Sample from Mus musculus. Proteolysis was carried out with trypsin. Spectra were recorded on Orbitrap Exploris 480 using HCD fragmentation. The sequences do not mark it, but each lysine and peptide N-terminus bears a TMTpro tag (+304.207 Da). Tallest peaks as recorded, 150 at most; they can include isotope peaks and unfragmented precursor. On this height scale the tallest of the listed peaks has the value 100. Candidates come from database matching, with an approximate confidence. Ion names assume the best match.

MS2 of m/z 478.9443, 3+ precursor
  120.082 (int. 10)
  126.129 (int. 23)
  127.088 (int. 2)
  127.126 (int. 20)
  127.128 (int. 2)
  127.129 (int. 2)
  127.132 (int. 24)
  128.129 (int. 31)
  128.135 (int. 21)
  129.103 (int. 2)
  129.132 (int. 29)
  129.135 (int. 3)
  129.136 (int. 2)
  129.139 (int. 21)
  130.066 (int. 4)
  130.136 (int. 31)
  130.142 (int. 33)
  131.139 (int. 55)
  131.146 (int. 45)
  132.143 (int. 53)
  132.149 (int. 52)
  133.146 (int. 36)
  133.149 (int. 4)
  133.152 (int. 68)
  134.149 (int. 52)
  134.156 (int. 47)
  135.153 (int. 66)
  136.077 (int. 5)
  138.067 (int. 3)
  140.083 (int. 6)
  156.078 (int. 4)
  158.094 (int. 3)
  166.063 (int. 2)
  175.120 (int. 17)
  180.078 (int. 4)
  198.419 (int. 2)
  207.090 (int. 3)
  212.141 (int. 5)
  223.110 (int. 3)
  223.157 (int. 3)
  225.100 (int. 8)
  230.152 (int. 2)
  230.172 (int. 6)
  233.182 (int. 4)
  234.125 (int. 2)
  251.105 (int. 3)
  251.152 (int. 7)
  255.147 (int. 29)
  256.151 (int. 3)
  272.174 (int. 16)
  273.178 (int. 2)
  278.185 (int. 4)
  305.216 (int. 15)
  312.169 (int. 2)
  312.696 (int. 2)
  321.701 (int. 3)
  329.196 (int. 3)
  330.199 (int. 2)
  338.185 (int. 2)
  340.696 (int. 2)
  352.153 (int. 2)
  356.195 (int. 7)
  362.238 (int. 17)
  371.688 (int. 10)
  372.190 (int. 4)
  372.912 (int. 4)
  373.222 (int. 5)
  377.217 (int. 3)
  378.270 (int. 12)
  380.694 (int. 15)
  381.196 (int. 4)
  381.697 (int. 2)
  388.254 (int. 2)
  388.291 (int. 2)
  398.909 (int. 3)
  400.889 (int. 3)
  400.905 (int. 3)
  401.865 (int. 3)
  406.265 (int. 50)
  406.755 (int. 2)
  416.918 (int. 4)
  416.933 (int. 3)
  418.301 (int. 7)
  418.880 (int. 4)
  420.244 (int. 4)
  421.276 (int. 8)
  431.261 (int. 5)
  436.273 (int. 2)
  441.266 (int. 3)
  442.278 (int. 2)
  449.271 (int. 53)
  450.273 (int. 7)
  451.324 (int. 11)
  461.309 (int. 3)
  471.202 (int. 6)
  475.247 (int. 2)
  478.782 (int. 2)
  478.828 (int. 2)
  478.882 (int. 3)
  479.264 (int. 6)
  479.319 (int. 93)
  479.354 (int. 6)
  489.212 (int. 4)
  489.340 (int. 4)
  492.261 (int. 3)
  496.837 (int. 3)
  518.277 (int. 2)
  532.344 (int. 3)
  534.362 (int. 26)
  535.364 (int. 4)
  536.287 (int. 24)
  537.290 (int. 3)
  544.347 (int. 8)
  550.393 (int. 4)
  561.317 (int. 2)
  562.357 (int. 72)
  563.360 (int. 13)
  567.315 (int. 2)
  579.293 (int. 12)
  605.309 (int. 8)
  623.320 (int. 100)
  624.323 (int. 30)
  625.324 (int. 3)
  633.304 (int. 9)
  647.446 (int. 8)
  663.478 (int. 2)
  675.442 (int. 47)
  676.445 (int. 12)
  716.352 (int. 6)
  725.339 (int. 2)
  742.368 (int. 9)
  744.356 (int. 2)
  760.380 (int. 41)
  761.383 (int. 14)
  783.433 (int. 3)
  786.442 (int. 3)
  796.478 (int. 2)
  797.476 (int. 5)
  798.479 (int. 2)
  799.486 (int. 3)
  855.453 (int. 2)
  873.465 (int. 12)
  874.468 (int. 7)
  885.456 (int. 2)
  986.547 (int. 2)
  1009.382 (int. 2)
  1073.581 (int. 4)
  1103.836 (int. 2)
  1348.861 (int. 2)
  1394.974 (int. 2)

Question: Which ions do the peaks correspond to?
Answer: 175.120 y1 +R, 272.174 y2 +P, 373.222 y3 +T, 536.287 y4 +Y, 623.320 y5 +S, 760.380 y6 +H, 380.694 y6^2, 873.465 y7 +L, 986.547 y8 +L, 1073.581 y9 +S, 362.238 b1 +G, 449.271 b2 +S, 562.357 b3 +L, 675.442 b4 +L, 406.755 b5^2 +H, 158.094 y1-NH3, 255.147 y2-NH3, 356.195 y3-NH3, 518.277 y4-H2O, 605.309 y5-H2O, 742.368 y6-H2O, 371.688 y6-H2O^2, 855.453 y7-H2O, 431.261 b2-H2O, 544.347 b3-H2O, 441.266 b6-H2O^2, 421.276 a2, 534.362 a3, 647.446 a4, 207.090 internal-HS-H2O, 223.110 internal-SY-CO, 223.157 internal-LH-CO, 225.100 internal-HS, 251.105 internal-SY, 251.152 internal-LH, 338.185 internal-LHS, 352.153 internal-SYT, 489.212 internal-HSYT, 136.077 imm Y, 305.216 intact tag, 126.129 reporter, 127.126 reporter, 127.128 reporter, 127.129 reporter, 127.132 reporter, 128.129 reporter, 128.135 reporter, 129.132 reporter, 129.135 reporter, 129.136 reporter, 129.139 reporter, 130.136 reporter, 130.142 reporter, 131.139 reporter, 131.146 reporter, 132.143 reporter, 132.149 reporter, 133.146 reporter, 133.149 reporter, 133.152 reporter, 134.149 reporter, 134.156 reporter, 135.153 reporter, 256.151 y2-NH3+i, 273.178 y2+i, 372.190 y6-H2O^2+i, 381.196 y6^2+i, 381.697 y6^2+2i, 450.273 b2+i, 535.364 a3+i, 537.290 y4+i, 563.360 b3+i, 624.323 y5+i, 625.324 y5+2i, 676.445 b4+i, 761.383 y6+i, 874.468 y7+i

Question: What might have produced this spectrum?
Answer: GSLLHSYTPR, confident

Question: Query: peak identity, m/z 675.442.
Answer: Peak m/z 675.442 -> b4: the first 4 residues (GSLL), charge 1+.

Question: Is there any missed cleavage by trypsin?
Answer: None present.

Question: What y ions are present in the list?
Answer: y1, y2, y3, y4, y5, y6, y7, y8 and y9.